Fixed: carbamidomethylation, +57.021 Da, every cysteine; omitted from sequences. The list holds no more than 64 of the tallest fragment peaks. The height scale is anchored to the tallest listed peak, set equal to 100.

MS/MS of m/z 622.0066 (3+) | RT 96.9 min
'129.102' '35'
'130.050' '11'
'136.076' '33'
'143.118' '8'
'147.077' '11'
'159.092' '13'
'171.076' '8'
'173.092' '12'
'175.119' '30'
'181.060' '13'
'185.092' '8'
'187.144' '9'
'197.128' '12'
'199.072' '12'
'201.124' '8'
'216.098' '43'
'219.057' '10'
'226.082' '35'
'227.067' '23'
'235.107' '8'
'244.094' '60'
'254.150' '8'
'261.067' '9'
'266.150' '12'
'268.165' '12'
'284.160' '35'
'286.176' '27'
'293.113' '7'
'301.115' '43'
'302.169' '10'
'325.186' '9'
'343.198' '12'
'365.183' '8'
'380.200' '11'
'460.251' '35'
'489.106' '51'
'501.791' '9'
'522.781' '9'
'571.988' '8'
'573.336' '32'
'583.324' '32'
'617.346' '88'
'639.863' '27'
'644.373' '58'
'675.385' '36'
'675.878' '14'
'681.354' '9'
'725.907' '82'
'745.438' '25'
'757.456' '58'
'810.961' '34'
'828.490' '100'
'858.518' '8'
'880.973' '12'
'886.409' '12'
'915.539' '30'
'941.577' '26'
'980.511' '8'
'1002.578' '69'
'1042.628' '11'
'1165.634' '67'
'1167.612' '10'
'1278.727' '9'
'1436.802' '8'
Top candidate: NEGITALYSGLKPTMIR
Estimated confidence: confident
Elemental formula: C82H138N22O25S | Calculated monoisotopic mass: 1862.9924 Da | Mass error: +3.0 ppm | Bonds covered: 12 of 16 | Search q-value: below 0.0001 | Species: Mus musculus | Precursor neutral mass: 1862.998 Da | Stretches of unproven order: N1-E2, P13-I16
Peak identities: Imm-Y 136.08 | internal-TA 173.09 | y1 175.12 | a2 216.10 | b2-H2O 226.08 | b2-NH3 227.07 | b2 244.09 | internal-ITA-H2O 268.17 | internal-ITA 286.18 | b3 301.12 | internal-GITA 343.20 | y9++ 501.79 | y10++ 583.32 | y5 617.35 | y11++ 639.86 | y12++ 675.39 | b7-H2O 681.35 | y13++ 725.91 | y6 745.44 | y15++ 810.96 | y7 858.52 | y8 915.54 | y9 1002.58 | y10 1165.63 | y11 1278.73

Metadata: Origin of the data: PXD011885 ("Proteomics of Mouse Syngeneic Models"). The biological material was derived from Mus musculus. Recorded for this sample: strain: 4T1; tumor type: breast cancer; extract: membrane-enriched fraction. Digestion protease: trypsin. Setup: Q Exactive, HCD.